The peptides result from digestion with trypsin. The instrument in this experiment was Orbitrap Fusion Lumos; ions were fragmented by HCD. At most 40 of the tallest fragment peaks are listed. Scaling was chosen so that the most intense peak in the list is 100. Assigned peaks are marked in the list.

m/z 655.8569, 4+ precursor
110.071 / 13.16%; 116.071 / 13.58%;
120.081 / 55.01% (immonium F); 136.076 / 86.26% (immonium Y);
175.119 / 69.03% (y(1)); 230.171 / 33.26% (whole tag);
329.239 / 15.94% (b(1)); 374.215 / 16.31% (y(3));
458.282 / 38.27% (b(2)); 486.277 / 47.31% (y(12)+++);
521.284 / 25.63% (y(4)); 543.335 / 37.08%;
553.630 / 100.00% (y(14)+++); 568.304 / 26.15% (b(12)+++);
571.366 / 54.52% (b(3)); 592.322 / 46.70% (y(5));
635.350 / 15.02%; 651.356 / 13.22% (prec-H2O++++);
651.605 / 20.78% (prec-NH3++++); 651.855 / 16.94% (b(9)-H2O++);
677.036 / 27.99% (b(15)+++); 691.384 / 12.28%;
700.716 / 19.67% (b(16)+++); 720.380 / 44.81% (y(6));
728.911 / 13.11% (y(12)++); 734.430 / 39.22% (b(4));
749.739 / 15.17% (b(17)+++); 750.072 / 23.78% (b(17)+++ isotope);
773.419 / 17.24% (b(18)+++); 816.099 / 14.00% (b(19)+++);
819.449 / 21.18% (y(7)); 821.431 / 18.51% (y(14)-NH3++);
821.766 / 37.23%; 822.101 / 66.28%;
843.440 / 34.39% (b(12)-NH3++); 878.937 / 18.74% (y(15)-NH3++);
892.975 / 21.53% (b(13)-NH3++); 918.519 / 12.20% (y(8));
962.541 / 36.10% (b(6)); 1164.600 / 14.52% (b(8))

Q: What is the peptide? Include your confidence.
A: [TMT6plex]-VELYLDSDRRPEVVQAFAQR
Est. probability: 99%

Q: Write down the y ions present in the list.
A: y1, y3, y4, y5, y6, y7, y8, y12 and y14.

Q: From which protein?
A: ATP phosphoribosyltransferase regulatory subunit (hisZ, Q55267), residues 371 to 390.